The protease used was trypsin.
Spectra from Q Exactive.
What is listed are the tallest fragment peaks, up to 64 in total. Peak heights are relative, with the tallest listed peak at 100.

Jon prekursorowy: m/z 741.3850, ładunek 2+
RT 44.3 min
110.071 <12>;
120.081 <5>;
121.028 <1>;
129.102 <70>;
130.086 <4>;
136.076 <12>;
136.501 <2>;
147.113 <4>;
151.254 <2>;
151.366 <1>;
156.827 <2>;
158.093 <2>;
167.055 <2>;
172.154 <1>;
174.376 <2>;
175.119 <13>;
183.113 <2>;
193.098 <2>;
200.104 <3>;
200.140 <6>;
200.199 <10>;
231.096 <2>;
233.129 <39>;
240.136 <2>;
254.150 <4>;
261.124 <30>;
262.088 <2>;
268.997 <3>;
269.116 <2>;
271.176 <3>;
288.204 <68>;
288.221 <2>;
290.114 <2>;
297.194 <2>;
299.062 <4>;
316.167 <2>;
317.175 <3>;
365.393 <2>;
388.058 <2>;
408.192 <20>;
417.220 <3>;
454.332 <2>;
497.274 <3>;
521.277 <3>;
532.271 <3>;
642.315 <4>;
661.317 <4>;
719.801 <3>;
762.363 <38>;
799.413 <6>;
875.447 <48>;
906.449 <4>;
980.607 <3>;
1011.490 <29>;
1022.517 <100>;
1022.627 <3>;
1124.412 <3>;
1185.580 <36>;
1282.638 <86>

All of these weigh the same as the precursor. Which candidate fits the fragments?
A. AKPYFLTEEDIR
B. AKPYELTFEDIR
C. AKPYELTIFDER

Choice A, AKPYFLTEEDIR. Match counts for b and y ions: 11 for A, 8 for B and 6 for C.

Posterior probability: 99%
Ion assignments: imm F at 120.081 | imm Y at 136.076 | y1-NH3 at 158.093 | y1 at 175.119 | b2-NH3 at 183.113 | b2 at 200.140 | internal TE at 231.096 | internal PY-CO at 233.129 | internal PY at 261.124 | y2-NH3 at 271.176 | y2 at 288.204 | b3 at 297.194 | internal PYF at 408.192 | internal PYFL at 521.277 | y4 at 532.271 | y5 at 661.317 | y6 at 762.363 | y7 at 875.447 | y8 at 1022.517 | y9 at 1185.580 | y10 at 1282.638